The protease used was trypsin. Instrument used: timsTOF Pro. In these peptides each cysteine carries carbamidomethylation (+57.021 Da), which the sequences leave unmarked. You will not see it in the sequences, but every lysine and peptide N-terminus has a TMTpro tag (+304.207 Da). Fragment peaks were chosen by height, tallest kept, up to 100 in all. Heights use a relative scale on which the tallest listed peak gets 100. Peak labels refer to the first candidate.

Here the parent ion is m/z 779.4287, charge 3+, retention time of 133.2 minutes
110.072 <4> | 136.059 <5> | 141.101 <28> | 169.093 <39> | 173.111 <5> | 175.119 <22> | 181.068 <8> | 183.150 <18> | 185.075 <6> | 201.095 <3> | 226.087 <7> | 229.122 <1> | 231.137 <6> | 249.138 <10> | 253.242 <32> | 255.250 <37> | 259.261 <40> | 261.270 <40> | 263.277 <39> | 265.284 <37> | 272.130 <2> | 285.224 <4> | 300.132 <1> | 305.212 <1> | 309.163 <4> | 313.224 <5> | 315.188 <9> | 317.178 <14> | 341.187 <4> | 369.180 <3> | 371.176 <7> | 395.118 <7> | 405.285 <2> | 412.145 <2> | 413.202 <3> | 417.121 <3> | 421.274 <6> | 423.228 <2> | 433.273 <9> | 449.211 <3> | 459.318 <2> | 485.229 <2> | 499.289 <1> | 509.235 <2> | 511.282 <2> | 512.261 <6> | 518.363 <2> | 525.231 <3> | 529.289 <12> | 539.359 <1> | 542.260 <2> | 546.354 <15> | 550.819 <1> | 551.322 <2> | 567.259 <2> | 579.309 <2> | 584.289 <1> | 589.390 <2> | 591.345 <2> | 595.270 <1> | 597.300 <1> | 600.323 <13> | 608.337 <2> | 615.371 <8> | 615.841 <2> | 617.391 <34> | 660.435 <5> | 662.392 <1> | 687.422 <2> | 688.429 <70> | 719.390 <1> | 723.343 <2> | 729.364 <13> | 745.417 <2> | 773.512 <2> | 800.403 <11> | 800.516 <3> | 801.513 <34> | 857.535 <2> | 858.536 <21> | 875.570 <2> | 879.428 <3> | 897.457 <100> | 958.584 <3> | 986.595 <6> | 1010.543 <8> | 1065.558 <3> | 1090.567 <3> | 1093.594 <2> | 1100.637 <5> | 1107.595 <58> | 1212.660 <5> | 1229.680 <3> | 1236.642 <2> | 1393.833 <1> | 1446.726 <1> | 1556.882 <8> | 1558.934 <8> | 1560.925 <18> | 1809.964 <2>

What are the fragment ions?
175.12 is y1, 529.29 is y4, 600.32 is y5, 729.36 is y6, 800.40 is y7, 897.46 is y8, 1010.54 is y9, 1107.60 is y10, 1236.64 is y11, 433.27 is b1, 546.35 is b2, 617.39 is b3, 688.43 is b4, 801.51 is b5, 858.54 is b6, 986.60 is b7, 1100.64 is b8, 1229.68 is b9, 512.26 is y4-NH3, 1090.57 is y10-NH3, 1212.66 is b9-NH3, 518.36 is a2, 660.44 is a4, 300.13 is GQN internal, 579.31 is PLPAEA internal, 305.21 is cleaved tag

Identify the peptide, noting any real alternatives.
1) QLAALGQNEPLPAEAPWAR	very strong

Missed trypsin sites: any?
No.

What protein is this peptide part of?
Rho guanine nucleotide exchange factor 2 (Arhgef2, G3HGA3), residues 904 to 922.